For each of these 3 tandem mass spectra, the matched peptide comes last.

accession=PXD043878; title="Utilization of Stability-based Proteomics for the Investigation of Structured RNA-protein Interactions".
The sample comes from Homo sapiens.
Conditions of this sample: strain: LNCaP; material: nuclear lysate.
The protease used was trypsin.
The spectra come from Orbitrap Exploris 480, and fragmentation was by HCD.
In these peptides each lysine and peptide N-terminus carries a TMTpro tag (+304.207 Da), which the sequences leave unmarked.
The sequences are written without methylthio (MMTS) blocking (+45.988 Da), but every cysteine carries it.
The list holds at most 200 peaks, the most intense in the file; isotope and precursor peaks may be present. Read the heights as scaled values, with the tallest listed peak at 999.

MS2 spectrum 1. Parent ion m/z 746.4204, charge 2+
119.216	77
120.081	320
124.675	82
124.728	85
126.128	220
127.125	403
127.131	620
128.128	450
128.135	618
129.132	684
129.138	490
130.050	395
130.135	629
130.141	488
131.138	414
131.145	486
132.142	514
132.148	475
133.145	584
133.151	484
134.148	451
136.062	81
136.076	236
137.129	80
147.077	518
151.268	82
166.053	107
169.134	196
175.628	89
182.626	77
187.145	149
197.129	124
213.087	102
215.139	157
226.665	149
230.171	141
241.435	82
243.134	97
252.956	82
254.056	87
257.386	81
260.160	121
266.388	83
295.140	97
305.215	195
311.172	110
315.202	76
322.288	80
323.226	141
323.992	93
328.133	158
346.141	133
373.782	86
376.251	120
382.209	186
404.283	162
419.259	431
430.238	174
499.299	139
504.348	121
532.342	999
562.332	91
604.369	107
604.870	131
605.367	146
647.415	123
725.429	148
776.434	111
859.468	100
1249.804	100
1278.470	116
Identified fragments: 147.077 (y1 +Q); 260.160 (y2 +L); 419.259 (b1 +N); 532.342 (b2 +I); 776.434 (b4 +PM[+15.9949]); 243.134 (y2-NH3); 859.468 (b5-H2O); 504.348 (a2); 328.133 (int(PM[+15.9949]T-H2O)); 346.141 (int(PM[+15.9949]T)); 305.215 (whole tag); 126.128 (tag reporter); 127.125 (tag reporter); 127.131 (tag reporter); 128.128 (tag reporter); 128.135 (tag reporter); 129.132 (tag reporter); 129.138 (tag reporter); 130.135 (tag reporter); 130.141 (tag reporter); 131.138 (tag reporter); 131.145 (tag reporter); 132.142 (tag reporter); 132.148 (tag reporter); 133.145 (tag reporter); 133.151 (tag reporter); 134.148 (tag reporter)
Sequence: NIPM[+15.9949]TLELLQ
Certainty: almost certain, 99%
Error: -5.1 ppm
Protein's organism: Homo sapiens
Residues the ladder does not order: P3-M4, T5-L8

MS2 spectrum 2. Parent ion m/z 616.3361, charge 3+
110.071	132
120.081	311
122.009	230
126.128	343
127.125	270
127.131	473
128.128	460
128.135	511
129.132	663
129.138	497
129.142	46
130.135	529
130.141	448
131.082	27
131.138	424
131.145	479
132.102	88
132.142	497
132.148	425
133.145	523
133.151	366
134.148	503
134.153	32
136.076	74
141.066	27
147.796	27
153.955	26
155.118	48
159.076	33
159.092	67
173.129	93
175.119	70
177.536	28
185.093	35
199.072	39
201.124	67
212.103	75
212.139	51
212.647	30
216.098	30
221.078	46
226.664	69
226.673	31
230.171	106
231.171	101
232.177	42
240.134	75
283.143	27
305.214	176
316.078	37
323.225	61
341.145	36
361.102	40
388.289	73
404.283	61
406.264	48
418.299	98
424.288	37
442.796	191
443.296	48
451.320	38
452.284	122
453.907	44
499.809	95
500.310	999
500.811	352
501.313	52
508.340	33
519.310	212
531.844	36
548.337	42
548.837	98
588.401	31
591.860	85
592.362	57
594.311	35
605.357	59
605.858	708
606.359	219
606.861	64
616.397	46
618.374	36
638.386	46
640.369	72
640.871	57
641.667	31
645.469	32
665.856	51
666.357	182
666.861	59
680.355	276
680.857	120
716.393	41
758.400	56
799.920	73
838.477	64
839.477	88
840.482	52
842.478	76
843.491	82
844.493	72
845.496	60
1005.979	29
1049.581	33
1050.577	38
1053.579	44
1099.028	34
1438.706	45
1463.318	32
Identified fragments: 231.171 (y2 +VL); 452.284 (b1 +F); 442.796 (b2 2+ +K); 500.310 (b3 2+ +D); 548.837 (b4 2+ +P); 605.858 (b5 2+ +N); 680.355 (b6 2+ +C); 758.400 (b8 2+ +VG); 799.920 (b9-H2O 2+); 424.288 (a1); 131.082 (int(GT-CO)); 141.066 (int(GT-H2O)); 159.076 (int(GT)); 173.129 (int(TV-CO)); 201.124 (int(TV)); 212.103 (int(PN)); 361.102 (int(PNC)); 548.337 (int(KD)); 120.081 (imm. F); 305.214 (whole tag); 126.128 (tag reporter); 127.125 (tag reporter); 127.131 (tag reporter); 128.128 (tag reporter); 128.135 (tag reporter); 129.132 (tag reporter); 129.138 (tag reporter); 129.142 (tag reporter); 130.135 (tag reporter); 130.141 (tag reporter); 131.138 (tag reporter); 131.145 (tag reporter); 132.142 (tag reporter); 132.148 (tag reporter); 133.145 (tag reporter); 133.151 (tag reporter); 134.148 (tag reporter); 134.153 (tag reporter); 443.296 (b2 2+ isotope); 500.811 (b3 2+ isotope); 501.313 (b3 2+ 2nd isotope); 606.359 (b5 2+ isotope); 606.861 (b5 2+ 2nd isotope); 680.857 (b6 2+ isotope)
Sequence: FKDPNCVGTVL
Certainty: almost certain, 99%
Error: -6.1 ppm
Protein's organism: Homo sapiens
Residues the ladder does not order: V7-G8, V10-L11

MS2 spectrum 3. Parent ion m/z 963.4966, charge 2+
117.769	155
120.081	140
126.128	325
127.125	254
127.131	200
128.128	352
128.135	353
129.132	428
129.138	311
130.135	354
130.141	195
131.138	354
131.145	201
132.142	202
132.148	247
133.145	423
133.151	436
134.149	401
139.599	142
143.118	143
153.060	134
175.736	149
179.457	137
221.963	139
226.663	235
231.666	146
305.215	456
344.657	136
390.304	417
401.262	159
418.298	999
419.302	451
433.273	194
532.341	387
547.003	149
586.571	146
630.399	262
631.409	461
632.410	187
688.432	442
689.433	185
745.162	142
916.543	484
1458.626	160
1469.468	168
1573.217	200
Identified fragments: 433.273 (b2 +GA); 532.341 (b3 +V); 631.409 (b4 +V); 688.432 (b5 +G); 916.543 (b7 +ID); 305.215 (whole tag); 126.128 (tag reporter); 127.125 (tag reporter); 127.131 (tag reporter); 128.128 (tag reporter); 128.135 (tag reporter); 129.132 (tag reporter); 129.138 (tag reporter); 130.135 (tag reporter); 130.141 (tag reporter); 131.138 (tag reporter); 131.145 (tag reporter); 132.142 (tag reporter); 132.148 (tag reporter); 133.145 (tag reporter); 133.151 (tag reporter); 134.149 (tag reporter); 632.410 (b4 isotope); 689.433 (b5 isotope)
Sequence: GAVVGIDLGTTNSCVAV
Certainty: highly likely, 90%
Error: -7.1 ppm
Protein's organism: Homo sapiens
Residues the ladder does not order: G1-A2, I6-D7, L8-V17